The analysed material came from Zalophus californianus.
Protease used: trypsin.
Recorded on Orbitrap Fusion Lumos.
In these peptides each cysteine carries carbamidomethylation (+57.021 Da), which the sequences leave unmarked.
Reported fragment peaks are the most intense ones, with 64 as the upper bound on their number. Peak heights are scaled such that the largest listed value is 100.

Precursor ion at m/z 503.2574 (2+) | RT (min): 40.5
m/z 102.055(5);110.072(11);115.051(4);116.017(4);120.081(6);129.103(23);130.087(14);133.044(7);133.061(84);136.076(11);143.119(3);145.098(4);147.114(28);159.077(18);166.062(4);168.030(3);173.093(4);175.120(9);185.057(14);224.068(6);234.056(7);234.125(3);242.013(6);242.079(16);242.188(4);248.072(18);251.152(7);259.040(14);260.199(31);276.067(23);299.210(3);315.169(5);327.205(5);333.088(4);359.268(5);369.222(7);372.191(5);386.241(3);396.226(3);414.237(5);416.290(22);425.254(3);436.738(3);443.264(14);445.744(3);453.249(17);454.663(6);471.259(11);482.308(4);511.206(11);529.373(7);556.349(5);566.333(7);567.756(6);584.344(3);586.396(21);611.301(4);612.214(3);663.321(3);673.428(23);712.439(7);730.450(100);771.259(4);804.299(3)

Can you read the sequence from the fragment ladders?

A neutral mass of 1004.500 Da follows from the precursor at m/z 503.2574 with charge 2+.

From a start of water plus a proton (19.018), the y ions read from the C-terminal end:
y1 147.114: +128.096 = K
y2 260.199: +113.085 = L/I
y3 359.268: +99.069 = V
y4 416.290: +57.022 = G
y5 529.373: +113.083 = L/I
y6 586.396: +57.023 = G
y7 673.428: +87.032 = S
y8 730.450: +57.022 = G
From the last y ion to the intact peptide (MH+): 275.06 = a mass that would fit C(+57.02) + D

b series, N-terminal end first, starting from the mass of a proton (1.007):
b2 276.067: +275.060 = a mass that would fit C(+57.02) + D
b3 333.088: +57.021 = G

Result: [gap 275.060]GSGLGVLK, incomplete where a mass is shown. Leu and Ile weigh the same, so both are written L.

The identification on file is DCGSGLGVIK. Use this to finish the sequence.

Gap 275.060 -> DC[Carbamidomethyl] (275.058)
Peptide mass: 1004.496 Da (calculated).

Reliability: 99%
Fragment annotation: 730.450 [y8], 260.199 [y2], 147.114 [y1], 276.067 [b2], 673.428 [y7], 129.103 [y1-H2O], 416.290 [y4], 586.396 [y6], 248.072 [a2], 130.087 [y1-NH3], 133.044 [imm(C(cam))], 712.439 [y8-H2O], 529.373 [y5], 315.169 [int. GSGL], 359.268 [y3], 327.205 [int. GLGV], 242.188 [y2-H2O], 333.088 [b3], 436.738 [y9-H2O^2], 445.744 [y9^2]